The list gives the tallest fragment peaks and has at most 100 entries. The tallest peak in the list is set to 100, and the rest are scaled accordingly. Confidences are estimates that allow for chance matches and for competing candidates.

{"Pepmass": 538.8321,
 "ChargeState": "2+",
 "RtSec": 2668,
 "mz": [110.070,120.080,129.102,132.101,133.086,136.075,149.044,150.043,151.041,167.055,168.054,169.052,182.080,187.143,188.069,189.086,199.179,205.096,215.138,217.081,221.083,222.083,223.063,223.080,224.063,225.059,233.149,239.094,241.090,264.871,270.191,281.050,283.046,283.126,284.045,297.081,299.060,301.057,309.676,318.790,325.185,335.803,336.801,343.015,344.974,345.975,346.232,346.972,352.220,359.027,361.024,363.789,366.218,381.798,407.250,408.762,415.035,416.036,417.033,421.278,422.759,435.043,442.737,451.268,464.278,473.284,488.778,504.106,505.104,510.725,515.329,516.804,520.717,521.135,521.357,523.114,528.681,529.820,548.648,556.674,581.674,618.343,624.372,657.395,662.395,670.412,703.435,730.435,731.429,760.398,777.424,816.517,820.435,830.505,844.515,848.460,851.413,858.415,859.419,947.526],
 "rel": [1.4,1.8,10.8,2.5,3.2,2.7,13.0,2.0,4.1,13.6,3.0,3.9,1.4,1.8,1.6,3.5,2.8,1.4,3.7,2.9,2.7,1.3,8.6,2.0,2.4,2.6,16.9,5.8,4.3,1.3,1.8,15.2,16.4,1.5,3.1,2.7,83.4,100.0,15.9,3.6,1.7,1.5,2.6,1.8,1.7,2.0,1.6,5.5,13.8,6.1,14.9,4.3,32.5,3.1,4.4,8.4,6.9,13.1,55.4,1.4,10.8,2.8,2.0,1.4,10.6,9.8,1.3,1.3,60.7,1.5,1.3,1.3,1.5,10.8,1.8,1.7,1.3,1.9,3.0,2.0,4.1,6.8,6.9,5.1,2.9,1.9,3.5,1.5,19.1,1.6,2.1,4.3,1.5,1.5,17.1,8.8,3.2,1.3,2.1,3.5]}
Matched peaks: y1 +L at 132.101, y2 +T at 233.149, y3 +I at 346.232, y6 +PNI at 670.412, b2 +IR at 270.191, b3 +H at 407.250, b5 +PN at 618.343, b5²⁺ at 309.676, b6 +I at 731.429, b6²⁺ at 366.218, b7 +I at 844.515, b7²⁺ at 422.759, b8²⁺ +T at 473.284, y2-H2O at 215.138, b8-H2O²⁺ at 464.278, a6 at 703.435, a7 at 816.517, precursor-H2O²⁺ at 529.820, PNI internal at 325.185, Imm-H at 110.070
Sequence: IRHPNIITL, probability 99%
Mods: none
Theoretical neutral mass: 1075.6502 Da
Precursor mass error: -0.5 ppm
Protein's organism: Homo sapiens
Order taken from the database: I1-R2, P4-N5

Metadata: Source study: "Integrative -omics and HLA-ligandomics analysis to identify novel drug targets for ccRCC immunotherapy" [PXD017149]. Sample organism: Homo sapiens. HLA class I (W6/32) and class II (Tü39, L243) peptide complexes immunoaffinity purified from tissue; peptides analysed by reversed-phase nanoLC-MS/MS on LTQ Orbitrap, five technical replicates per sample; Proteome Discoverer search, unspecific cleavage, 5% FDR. The peptides were analyzed without enzymatic digestion. The measurements used LTQ Orbitrap as the mass spectrometer and HCD for fragmentation.